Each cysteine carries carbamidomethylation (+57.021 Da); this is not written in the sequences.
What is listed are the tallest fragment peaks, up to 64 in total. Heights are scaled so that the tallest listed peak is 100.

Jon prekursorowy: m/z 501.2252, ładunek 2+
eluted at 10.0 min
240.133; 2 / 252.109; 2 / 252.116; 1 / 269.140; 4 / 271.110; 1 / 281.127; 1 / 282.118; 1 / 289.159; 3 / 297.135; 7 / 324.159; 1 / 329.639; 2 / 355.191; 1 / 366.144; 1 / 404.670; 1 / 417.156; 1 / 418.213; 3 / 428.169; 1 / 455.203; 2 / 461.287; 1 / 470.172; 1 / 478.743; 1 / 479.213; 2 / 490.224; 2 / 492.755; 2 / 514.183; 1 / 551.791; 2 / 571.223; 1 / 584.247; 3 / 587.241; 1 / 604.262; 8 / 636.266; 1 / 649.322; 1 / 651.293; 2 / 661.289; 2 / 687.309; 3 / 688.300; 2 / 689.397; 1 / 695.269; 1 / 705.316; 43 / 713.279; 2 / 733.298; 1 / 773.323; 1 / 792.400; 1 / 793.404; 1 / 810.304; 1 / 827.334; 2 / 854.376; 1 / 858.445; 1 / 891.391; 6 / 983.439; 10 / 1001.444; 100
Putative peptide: unassigned

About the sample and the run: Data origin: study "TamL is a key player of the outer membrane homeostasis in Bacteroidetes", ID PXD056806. Taxon: Flavobacterium johnsoniae. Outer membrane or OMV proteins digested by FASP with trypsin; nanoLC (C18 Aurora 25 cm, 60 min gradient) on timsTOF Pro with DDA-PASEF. The digesting enzyme was trypsin. What were the spectra measured on? timsTOF Pro.